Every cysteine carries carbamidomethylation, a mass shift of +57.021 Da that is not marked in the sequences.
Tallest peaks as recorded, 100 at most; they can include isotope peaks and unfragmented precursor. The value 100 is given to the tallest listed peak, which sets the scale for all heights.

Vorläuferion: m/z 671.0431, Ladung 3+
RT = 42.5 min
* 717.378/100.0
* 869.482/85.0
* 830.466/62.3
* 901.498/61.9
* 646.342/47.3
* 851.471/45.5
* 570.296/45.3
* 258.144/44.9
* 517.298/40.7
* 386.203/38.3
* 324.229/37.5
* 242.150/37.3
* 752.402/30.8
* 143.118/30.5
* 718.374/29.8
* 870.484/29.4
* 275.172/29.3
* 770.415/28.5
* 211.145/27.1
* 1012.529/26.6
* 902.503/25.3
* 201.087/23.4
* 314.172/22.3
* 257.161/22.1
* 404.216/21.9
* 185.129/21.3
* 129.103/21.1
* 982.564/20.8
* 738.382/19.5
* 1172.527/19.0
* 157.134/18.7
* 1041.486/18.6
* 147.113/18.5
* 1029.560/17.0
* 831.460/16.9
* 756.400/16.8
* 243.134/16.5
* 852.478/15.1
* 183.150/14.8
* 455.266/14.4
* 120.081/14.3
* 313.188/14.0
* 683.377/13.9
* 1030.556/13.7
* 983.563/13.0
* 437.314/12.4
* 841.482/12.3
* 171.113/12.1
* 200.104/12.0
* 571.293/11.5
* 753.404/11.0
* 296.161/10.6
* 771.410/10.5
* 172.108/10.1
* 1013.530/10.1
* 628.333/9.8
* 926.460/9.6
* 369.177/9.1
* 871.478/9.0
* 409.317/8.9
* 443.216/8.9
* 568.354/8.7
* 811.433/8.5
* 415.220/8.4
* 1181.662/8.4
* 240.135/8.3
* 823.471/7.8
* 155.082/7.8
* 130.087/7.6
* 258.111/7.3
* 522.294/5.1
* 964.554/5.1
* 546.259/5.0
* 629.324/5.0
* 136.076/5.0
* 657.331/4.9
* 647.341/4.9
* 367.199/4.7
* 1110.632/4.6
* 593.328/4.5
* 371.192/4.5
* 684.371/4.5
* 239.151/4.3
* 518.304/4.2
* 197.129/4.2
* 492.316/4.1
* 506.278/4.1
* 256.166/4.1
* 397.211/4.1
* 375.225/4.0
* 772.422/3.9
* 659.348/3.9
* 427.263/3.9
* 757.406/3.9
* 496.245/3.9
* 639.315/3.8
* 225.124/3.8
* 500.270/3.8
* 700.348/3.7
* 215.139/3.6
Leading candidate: LPLLMDSVIQALAELEQK [very strong]
Formula: C90H155N21O28S; Explained intensity: 80%; Bonds covered: 16 of 17; Protein match: N-acetylmuramoyl-L-alanine amidase (PGLYRP2, Q96PD5); Position in protein: 23-40; Peptide ends: one end was not made by the enzyme; Stretches of unproven order: L1-P2
Peak annotations:
y6 717.378
b8 869.482
y7 830.466
y8 901.498
y5 646.342
b8-H2O 851.471
internal PLLMD 570.296
y2-NH3 258.144
y4 517.298
y3-H2O 386.203
b3 324.229
internal IQ 242.150
b7-H2O 752.402
b8 isotope 870.484
y2 275.172
b7 770.415
b2 211.145
y9-NH3 1012.529
y8 isotope 902.503
internal AE 201.087
internal LAE 314.172
y2-H2O 257.161
y3 404.216
internal AL 185.129
y1-H2O 129.103
b9 982.564
internal AL-CO 157.134
y1 147.113
y9 1029.560
internal EL 243.134
b8-H2O isotope 852.478
a2 183.150
internal PLLM 455.266
internal IQA 313.188
b6 683.377
y9 isotope 1030.556
b9 isotope 983.563
b4 437.314
a8 841.482
internal QA 200.104
b7-H2O isotope 753.404
internal LAE-H2O 296.161
internal QA-CO 172.108
y9-NH3 isotope 1013.530
y5-H2O 628.333
a4 409.317
internal AELE 443.216
b5 568.354
internal DSVI 415.220
b11 1181.662
y1-NH3 130.087
internal EQ 258.111
b9-H2O 964.554
internal PLLMDS 657.331
y5 isotope 647.341
b10 1110.632
internal LEQ 371.192
y4 isotope 518.304
y9-H2O++ 506.278
internal ALA 256.166
internal EL-H2O 225.124
y4-NH3 500.270
y6-NH3 700.348
internal EL-CO 215.139

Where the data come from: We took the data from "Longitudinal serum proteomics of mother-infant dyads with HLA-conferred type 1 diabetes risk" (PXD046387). Species of origin: Homo sapiens. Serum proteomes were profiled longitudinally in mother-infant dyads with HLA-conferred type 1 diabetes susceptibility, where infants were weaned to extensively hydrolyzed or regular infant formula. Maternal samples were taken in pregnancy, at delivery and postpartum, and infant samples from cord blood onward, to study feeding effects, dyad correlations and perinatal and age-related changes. Recorded for this sample: material: serum; clinical group: HLA-conferred type 1 diabetes risk. The proteins had been digested by trypsin. Fragmentation by HCD; spectra measured on Q Exactive HF.